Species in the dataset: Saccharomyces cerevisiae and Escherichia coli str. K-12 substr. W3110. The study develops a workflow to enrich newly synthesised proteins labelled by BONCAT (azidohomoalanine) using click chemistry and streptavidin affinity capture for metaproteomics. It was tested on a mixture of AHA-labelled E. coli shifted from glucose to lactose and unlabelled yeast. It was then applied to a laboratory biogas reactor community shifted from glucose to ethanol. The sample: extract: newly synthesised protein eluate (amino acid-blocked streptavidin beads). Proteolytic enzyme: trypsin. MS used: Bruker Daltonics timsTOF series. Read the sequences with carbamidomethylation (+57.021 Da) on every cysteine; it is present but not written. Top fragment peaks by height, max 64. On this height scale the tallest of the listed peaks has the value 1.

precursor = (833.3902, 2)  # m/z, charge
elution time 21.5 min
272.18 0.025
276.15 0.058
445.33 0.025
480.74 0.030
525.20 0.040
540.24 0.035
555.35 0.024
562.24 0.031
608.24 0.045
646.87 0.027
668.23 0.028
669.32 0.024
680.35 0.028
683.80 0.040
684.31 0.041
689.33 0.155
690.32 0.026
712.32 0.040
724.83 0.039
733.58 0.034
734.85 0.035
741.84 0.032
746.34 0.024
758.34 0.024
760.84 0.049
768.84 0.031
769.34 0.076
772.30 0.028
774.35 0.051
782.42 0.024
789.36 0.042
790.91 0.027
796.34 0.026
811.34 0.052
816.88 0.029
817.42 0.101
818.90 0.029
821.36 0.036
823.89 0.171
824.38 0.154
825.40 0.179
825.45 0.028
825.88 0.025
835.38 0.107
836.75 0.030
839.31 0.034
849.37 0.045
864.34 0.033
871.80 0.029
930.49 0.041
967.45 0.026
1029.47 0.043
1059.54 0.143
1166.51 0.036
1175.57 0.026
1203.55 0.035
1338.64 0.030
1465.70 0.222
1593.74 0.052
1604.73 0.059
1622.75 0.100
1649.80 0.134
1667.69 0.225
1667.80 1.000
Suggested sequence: AEQYDELKHEFEK
How sure: 99%
Runners-up: none in contention
PTMs: none
Error: -1.4 ppm
Backbone bonds with an ion: 7 of 12
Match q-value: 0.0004
From protein: DNA-directed RNA polymerase subunit beta (rpoB, P0A8V4)
Residues: 1015-1027
Protein's organism: Escherichia coli
Order taken from the database: A1-E2, Y4-D5, H9-F11, E12-K13
Fragment matches: y11 1465.70 | y5 689.33 | precursor-H2O(2+) 824.38 | y8 1059.54 | y6 817.42 | y2 276.15 | b7 849.37 | y12-NH3(2+) 789.36 | y7 930.49 | y11-NH3(2+) 724.83 | a7 821.36 | y10(2+) 669.32